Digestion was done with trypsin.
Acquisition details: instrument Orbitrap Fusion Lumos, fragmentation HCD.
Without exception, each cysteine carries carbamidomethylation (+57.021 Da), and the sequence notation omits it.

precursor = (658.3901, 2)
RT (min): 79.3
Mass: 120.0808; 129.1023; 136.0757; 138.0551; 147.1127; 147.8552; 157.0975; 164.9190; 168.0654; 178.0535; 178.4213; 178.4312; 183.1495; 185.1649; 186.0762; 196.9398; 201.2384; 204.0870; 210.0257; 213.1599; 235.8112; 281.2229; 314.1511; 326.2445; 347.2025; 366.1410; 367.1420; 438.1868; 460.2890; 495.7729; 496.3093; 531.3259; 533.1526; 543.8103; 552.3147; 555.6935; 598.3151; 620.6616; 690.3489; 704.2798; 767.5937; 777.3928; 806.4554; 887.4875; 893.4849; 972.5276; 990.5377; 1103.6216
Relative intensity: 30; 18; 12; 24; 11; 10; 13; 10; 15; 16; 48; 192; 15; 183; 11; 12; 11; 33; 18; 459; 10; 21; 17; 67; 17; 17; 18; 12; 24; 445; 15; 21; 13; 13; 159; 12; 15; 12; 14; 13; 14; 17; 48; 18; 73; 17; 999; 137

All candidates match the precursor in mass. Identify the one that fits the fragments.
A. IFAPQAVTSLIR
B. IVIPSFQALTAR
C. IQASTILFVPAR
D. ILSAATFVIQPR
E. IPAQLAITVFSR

Answer: B

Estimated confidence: 0.99
Explained peaks:
ion	m/z
y3	347.2025
y4	460.2890
y5	531.3259
y7	806.4554
y8	893.4849
y9	990.5377
y9++	495.7729
y10	1103.6216
y10++	552.3147
b2	213.1599
b3	326.2445
y9-H2O	972.5276
a2	185.1649
F immonium	120.0808